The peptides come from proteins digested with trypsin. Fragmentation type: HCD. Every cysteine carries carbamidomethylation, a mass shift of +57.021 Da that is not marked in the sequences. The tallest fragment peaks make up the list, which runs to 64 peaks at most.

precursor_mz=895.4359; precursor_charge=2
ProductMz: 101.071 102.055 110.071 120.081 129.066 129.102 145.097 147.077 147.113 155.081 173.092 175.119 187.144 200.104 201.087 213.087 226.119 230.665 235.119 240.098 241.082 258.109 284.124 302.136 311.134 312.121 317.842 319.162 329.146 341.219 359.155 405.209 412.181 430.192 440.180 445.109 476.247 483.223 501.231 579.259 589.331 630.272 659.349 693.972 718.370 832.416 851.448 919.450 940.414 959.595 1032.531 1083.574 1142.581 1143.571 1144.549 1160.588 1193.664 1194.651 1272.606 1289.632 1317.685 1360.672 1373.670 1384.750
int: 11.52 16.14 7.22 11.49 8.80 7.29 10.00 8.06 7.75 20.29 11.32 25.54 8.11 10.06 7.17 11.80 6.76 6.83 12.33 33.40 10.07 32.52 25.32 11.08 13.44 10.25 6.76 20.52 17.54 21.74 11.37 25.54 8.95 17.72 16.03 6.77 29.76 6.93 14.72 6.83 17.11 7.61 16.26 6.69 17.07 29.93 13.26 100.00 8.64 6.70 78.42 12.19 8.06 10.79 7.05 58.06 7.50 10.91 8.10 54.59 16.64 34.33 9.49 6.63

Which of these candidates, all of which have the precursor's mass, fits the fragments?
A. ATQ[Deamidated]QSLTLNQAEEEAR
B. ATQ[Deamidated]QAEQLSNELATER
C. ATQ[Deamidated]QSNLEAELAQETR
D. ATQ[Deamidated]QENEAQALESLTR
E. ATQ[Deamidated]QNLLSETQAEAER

ATQ[Deamidated]QAEQLSNELATER, listed as B. The b and y ions that match come to 5 for A, 16 for B, 6 for C, 5 for D and 5 for E.

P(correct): 0.99
Peaks accounted for: 175.119 is y1, 405.209 is y3, 476.247 is y4, 589.331 is y5, 718.370 is y6, 832.416 is y7, 919.450 is y8, 1032.531 is y9, 1160.588 is y10, 1289.632 is y11, 1360.672 is y12, 173.092 is b2, 302.136 is b3, 430.192 is b4, 501.231 is b5, 630.272 is b6, 1142.581 is y10-H2O, 1143.571 is y10-NH3, 1272.606 is y11-NH3, 155.081 is b2-H2O, 284.124 is b3-H2O, 412.181 is b4-H2O, 483.223 is b5-H2O, 145.097 is a2, 200.104 is internal QA, 201.087 is internal AE, 258.109 is internal Q[Deamidated]Q, 329.146 is internal Q[Deamidated]QA, 359.155 is internal TQ[Deamidated]Q, 101.071 is immonium Q, 102.055 is immonium E